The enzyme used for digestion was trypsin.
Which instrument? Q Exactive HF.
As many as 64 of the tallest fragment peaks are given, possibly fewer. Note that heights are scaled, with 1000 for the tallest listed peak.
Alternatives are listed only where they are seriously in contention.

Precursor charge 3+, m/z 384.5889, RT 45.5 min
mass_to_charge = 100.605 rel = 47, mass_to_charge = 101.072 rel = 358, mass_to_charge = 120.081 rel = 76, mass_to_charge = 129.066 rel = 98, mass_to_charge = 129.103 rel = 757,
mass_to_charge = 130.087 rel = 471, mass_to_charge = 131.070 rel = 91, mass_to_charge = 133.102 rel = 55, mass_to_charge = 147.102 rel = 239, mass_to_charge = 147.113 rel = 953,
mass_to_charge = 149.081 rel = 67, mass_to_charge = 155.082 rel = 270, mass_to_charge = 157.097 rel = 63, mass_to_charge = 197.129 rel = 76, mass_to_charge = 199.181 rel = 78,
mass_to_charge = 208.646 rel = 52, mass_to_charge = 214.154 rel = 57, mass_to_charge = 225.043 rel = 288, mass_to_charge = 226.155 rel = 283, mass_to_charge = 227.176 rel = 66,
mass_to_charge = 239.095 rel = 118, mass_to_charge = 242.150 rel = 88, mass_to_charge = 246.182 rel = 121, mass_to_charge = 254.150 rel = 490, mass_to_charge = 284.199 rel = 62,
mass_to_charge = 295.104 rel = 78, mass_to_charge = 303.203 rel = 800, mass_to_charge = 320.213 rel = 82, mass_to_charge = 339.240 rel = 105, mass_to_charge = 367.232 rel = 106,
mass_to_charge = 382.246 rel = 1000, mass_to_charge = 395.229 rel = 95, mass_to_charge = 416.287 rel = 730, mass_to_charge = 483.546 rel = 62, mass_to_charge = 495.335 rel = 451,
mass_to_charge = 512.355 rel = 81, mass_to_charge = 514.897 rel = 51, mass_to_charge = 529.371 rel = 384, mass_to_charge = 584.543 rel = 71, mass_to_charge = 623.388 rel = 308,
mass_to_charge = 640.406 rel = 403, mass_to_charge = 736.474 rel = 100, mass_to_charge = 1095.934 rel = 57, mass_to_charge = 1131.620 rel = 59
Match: KPGVIQILGVK
Match confidence: 99%
Share of listed intensity explained: 82%
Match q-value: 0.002
Observed mass: 1150.745 Da
Cleavage: one end was not made by the enzyme
Stretches of unproven order: K1-P2, G3-V4
Marked peaks: 147.113 [y1] | 246.182 [y2] | 303.203 [y3] | 416.287 [y4] | 208.646 [y4(2+)] | 529.371 [y5] | 226.155 [b2] | 382.246 [b4] | 495.335 [b5] | 623.388 [b6] | 736.474 [b7] | 129.103 [y1-H2O] | 130.087 [y1-NH3] | 640.406 [y6-NH3] | 155.082 [internal-PG] | 157.097 [internal-GV] | 199.181 [internal-IL-CO] | 214.154 [internal-IQ-CO] | 227.176 [internal-IL] | 242.150 [internal-IQ] | 254.150 [internal-PGV] | 284.199 [internal-ILG] | 367.232 [internal-PGVI] | 101.072 [immonium Q]